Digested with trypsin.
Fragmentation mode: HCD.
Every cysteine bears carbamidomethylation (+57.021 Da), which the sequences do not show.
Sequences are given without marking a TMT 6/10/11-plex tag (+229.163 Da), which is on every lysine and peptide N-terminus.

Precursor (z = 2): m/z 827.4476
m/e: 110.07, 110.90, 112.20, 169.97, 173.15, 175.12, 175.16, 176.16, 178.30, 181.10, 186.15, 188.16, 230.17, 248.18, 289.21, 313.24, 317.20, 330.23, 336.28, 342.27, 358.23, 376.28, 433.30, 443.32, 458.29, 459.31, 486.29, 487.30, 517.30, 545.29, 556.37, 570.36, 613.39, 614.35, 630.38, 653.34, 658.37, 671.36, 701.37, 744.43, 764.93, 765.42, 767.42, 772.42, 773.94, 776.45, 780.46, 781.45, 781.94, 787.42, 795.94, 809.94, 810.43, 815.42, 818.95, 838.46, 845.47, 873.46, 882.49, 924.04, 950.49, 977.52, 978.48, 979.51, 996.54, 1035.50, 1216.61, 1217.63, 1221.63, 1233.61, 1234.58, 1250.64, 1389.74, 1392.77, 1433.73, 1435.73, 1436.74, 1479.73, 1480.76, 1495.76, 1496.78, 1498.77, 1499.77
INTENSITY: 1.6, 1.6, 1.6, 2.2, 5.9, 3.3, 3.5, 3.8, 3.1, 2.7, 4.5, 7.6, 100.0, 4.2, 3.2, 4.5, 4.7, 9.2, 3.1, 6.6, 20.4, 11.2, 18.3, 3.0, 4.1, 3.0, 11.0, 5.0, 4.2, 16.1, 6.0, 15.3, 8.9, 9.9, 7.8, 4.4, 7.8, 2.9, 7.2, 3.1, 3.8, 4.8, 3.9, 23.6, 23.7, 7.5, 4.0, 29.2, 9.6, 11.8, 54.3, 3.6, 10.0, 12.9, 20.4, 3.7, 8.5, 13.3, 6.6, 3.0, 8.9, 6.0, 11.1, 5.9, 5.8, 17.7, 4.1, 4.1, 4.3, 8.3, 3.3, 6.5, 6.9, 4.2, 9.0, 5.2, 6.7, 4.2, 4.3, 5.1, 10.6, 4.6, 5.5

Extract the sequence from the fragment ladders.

Neutral mass 1652.881 Da (precursor m/z 827.4476, 2+).

y ladder, read from the C-terminal end, beginning with water plus a proton (19.018):
y1 376.28: +357.26 = K(+229.16)
y2 433.30: +57.02 = G
y3 570.36: +137.06 = H
y5 781.45: +211.09 = possibly N + P (order not shown)
y6 882.49: +101.04 = T
y7 996.54: +114.05 = N
From the last y ion up to MH+: 657.35 = a gap (residues unknown)

b ions read from the N-terminal end; the starting point is a proton (1.007):
b1 317.20: +316.19 = S with the terminal +229.16
b3 545.29: +228.09 = possibly M + P, or N + N (order not shown)
b4 658.37: +113.08 = L/I
b5 772.42: +114.05 = N
b6 873.46: +101.04 = T
b 1221.63: +348.17 = a gap (residues unknown)
Gap between the last b ion and the whole peptide (MH+, less water): 414.25 = a gap (residues unknown)

Combined: S<228.09>LNT<211.09>HGK. These steps give only the mass of each gap. Mass does not tell L from I, so L stands for either.

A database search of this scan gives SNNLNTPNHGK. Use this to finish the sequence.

NN weighs 228.086, for the gap of 228.09.
PN weighs 211.096, for the gap of 211.09.
Whole peptide: calculated 1652.900 Da, measured 1652.881.

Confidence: very likely
What each peak is: immonium H (110.07); intact tag (230.17); a1 (289.21); b1 (317.20); y1 (376.28); y2 (433.30); a3 (517.30); b3 (545.29); y3 (570.36); a4 (630.38); b4 (658.37); b5 (772.42); y5 (781.45); p-NH3++ (818.95); a6 (845.47); b6 (873.46); y6 (882.49); y7-NH3 (979.51); y7 (996.54); b9 (1221.63)